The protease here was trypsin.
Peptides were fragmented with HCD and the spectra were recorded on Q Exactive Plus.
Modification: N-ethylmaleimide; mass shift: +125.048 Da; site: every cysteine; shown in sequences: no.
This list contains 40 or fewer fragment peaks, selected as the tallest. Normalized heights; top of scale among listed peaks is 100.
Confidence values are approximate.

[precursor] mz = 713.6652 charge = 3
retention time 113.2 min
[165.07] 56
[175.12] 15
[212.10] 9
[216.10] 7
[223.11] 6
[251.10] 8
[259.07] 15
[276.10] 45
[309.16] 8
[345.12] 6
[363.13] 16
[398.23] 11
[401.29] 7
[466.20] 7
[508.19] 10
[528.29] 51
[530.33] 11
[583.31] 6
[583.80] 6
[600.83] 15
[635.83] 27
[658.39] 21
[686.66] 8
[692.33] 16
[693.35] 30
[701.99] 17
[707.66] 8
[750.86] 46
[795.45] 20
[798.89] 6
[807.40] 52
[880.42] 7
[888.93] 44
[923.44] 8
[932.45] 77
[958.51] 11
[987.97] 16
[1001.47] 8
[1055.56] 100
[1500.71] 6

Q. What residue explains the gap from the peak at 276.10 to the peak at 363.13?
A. That is a gap of 87.03, so it matches serine (S) (residue mass 87.03).

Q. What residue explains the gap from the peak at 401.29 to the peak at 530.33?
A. The gap amounts to 129.04; the matching residue is glutamate (E) at residue mass 129.04.

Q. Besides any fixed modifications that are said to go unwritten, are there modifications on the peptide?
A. Affirmative: oxidation on M1.

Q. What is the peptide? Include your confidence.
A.
1. M[Oxidation]QSYLDDSQPYHQEIIR 99%

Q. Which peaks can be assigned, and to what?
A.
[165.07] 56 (unknown)
[175.12] 15 (y1)
[212.10] 9 (b2-CH4SO)
[216.10] 7 (internal QS)
[223.11] 6 (internal SY-CO)
[251.10] 8 (internal SY)
[259.07] 15 (b2-NH3)
[276.10] 45 (b2)
[309.16] 8 (unknown)
[345.12] 6 (b3-H2O)
[363.13] 16 (b3)
[398.23] 11 (y6^2)
[401.29] 7 (y3)
[466.20] 7 (unknown)
[508.19] 10 (b4-H2O)
[528.29] 51 (y8^2)
[530.33] 11 (y4)
[583.31] 6 (y9-H2O^2)
[583.80] 6 (y9-NH3^2)
[600.83] 15 (unknown)
[635.83] 27 (y10^2)
[658.39] 21 (y5)
[686.66] 8 (unknown)
[692.33] 16 (parent-CH4SO^3)
[693.35] 30 (y11^2)
[701.99] 17 (unknown)
[707.66] 8 (parent-H2O^3)
[750.86] 46 (y12^2)
[795.45] 20 (y6)
[798.89] 6 (y13-NH3^2)
[807.40] 52 (y13^2)
[880.42] 7 (y14-NH3^2)
[888.93] 44 (y14^2)
[923.44] 8 (y15-H2O^2)
[932.45] 77 (y15^2)
[958.51] 11 (y7)
[987.97] 16 (y16-NH3^2)
[1001.47] 8 (unknown)
[1055.56] 100 (y8)
[1500.71] 6 (y12)

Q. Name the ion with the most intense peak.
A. For m/z 1055.56, the assignment is y8: the last 8 residues (PYHQEIIR), charge 1+.

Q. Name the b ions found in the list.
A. b2 and b3.

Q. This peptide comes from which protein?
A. Nucleoporin Nup188 (Nup188, A0A0B4K859), residues 249 to 265; the same sequence is also encoded elsewhere (other genes: 1).